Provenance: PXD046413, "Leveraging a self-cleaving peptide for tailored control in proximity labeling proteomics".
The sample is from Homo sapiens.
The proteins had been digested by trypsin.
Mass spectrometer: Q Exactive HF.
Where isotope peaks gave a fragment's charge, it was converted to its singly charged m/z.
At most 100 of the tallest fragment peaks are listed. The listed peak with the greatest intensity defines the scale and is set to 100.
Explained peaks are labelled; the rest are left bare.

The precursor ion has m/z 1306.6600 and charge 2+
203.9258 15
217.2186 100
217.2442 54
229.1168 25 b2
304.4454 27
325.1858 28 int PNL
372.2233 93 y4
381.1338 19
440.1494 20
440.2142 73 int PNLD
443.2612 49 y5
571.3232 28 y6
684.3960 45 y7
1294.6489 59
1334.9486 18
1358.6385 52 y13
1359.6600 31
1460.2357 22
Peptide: VEVTSPNLDVSLPSM[+15.9949]EVDIQAPGAK
Match probability: 0.90
Also possible: n/a
Modifications: oxidation on M15
Elemental formula: C112H186N28O41S
Bonds covered: 6 of 24
From protein: Protein AHNAK2 (AHNAK2, Q8IVF2)
Residues: 4415-4439
Species: Homo sapiens